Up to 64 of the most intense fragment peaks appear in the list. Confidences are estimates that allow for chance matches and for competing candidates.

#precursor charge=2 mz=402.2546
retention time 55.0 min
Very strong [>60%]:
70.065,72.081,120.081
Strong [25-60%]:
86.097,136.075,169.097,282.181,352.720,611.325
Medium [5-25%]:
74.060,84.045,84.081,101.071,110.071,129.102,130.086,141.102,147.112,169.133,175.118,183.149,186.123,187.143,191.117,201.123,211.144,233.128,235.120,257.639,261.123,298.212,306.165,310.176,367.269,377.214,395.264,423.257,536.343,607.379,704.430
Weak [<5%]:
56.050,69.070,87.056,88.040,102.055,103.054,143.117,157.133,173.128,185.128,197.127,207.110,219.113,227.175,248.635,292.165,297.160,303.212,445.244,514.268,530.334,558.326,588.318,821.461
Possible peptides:
#1 VPAILYK [99%]
Modifications: none; Elemental formula: C40H66N8O9; Precursor error: -0.8 ppm; Matched intensity: 63%; Bond coverage: 6 of 6; Protein: Derlin (MEDL_61119, A0A8S3UTW8); Residues: 200-206; Residues whose order the peaks leave open: none
Identified fragments:
70.065: immonium P
72.081: immonium V
86.097: immonium L/I
136.075: immonium Y
352.720: y6++
169.097: internal PA
282.181: internal PAI
607.379: y5+
129.102: y1-H2O+
84.081: immonium K-NH3
310.176: y2+
147.112: y1+
141.102: internal PA-CO
130.086: y1-NH3+
423.257: y3+
704.430: y6+
536.343: y4+
395.264: internal PAIL
169.133: a2+
298.212: internal AIL
185.128: internal AI
558.326: internal PAILY
227.175: internal IL
292.165: y2-H2O+
197.127: b2+
157.133: internal AI-CO
Likely interfering peptide: FAYPIPHTTR [z=3] - y1+ 175.118, b2+ 219.113, y3+ 377.214, y4+ 514.268, y5+ 611.325, y7+ 821.461

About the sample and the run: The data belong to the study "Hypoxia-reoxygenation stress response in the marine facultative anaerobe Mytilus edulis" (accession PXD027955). The sample material stems from Mytilus edulis. Conditions of this sample: material: digestive gland mitochondria; extract: phosphoprotein enrichment; treatment: hypoxia-reoxygenation (10 min anoxia, 15 min reoxygenation). The protease used was trypsin. Data acquired on Q Exactive.